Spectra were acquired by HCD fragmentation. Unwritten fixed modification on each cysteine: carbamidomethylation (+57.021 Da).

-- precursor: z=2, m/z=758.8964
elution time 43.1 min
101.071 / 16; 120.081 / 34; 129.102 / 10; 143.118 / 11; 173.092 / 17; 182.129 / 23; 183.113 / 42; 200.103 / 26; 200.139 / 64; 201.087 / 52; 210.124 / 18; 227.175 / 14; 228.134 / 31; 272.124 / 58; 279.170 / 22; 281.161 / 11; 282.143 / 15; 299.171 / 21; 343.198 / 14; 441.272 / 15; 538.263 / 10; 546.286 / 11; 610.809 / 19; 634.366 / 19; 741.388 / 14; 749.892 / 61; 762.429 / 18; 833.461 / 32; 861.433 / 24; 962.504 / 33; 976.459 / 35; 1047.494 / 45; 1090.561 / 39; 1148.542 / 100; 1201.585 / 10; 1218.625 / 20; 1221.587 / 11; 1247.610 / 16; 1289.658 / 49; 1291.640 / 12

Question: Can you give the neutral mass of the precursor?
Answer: A neutral mass of 1515.778 Da follows from (m/z − 1.00728) × 2.

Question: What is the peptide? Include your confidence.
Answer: QVAQQEAQRAQFL [very high]

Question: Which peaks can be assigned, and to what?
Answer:
101.071  a1
120.081  immonium F
173.092  int. EA-CO
200.103  int. AQ
200.139  a2
201.087  int. EA
210.124  b2-H2O
228.134  b2
279.170  y2
281.161  b3-H2O
282.143  b3-NH3
299.171  b3
538.263  b5-NH3
610.809  b11-H2O(2+)
634.366  y5
749.892  precursor-H2O(2+)
762.429  y6
833.461  y7
962.504  y8
1090.561  y9
1201.585  y10-NH3
1218.625  y10
1221.587  b11-NH3
1289.658  y11